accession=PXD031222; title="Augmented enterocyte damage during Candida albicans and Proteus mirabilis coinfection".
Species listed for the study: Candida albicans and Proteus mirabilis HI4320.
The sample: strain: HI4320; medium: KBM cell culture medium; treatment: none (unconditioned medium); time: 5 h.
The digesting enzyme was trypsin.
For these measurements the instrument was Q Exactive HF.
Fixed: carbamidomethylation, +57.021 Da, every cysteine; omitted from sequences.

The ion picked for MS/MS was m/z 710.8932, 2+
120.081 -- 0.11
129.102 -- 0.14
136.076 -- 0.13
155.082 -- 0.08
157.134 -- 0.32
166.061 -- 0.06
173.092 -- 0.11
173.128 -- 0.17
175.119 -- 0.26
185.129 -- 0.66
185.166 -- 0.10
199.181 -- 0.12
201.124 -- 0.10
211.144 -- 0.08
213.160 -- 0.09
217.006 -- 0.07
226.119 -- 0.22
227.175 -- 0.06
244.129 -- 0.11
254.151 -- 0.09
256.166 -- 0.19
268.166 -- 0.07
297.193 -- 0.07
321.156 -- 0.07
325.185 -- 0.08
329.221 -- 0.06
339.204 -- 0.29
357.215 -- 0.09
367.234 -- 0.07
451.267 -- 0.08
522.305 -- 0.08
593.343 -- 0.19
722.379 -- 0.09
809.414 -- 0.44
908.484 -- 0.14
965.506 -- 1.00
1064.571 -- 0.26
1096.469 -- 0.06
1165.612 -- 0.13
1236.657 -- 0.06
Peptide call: LAATVGVSEAALYR - 0.99
Mods: none; Elemental formula: C63H105N17O20; Calculated monoisotopic mass: 1419.7722 Da; Backbone bonds with an ion: 11 of 13; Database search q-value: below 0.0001; Source protein: Nucleoid occlusion factor SlmA (slmA, B4F0W5); Position in protein: 40-53; Species: Proteus mirabilis; Order not fixed by the main ion series: L1-A2, L12-Y13
Fragment assignments: 175.119 is y_1, 451.267 is y_3, 522.305 is y_4, 593.343 is y_5, 722.379 is y_6, 809.414 is y_7, 908.484 is y_8, 965.506 is y_9, 1064.571 is y_10, 1165.612 is y_11, 1236.657 is y_12, 185.129 is b_2, 256.166 is b_3, 357.215 is b_4, 321.156 is y_2-17, 339.204 is b_4-18, 157.134 is a_2, 329.221 is a_4, 155.082 is int AT-18, 173.092 is int AT, 173.128 is int TV-28, 201.124 is int TV, 226.119 is int AAT-18, 244.129 is int AAT, 136.076 is Imm-Y